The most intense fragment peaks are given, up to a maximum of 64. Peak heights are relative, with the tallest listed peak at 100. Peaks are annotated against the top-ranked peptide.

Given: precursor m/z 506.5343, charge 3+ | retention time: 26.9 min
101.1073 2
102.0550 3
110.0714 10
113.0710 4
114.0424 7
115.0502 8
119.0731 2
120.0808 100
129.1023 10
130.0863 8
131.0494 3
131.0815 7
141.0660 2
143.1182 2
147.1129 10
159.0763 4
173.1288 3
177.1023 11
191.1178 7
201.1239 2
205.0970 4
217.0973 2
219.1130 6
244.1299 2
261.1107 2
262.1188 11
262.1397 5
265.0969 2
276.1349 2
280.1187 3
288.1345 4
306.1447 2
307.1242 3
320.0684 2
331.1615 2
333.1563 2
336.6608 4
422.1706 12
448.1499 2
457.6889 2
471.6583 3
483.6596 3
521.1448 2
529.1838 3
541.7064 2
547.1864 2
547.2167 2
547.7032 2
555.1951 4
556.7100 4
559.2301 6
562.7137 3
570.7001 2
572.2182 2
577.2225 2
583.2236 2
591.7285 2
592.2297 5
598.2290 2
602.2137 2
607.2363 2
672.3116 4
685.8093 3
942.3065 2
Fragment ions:
ion	m/z
y1 +K	147.1129
y2 +D	262.1397
y3 +C(+57.02)	422.1706
y4 +H	559.2301
y4^2	280.1187
y5 +L	672.3116
y5^2	336.6608
b2 +GT	159.0763
b3 +F	306.1447
y1-H2O	129.1023
y1-NH3	130.0863
y2-H2O	244.1299
b2-H2O	141.0660
b3-H2O	288.1345
a2	131.0815
SL-CO internal	173.1288
FA-CO internal	191.1178
SL internal	201.1239
FA internal	219.1130
K immonium	101.1073
H immonium	110.0714
F immonium	120.0808
Putative peptide: GTFASLSELHC(+57.02)DK, carrying an iron(III) ion in place of three protons (+52.911 Da) at an undetermined site
Match confidence: very likely
Neutral mass: 1516.581 Da

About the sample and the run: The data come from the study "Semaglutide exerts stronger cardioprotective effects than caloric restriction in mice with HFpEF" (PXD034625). Taxon: Mus musculus. The sample: material: blood plasma. Digestion of the proteins employed trypsin. Peptides were fragmented with HCD.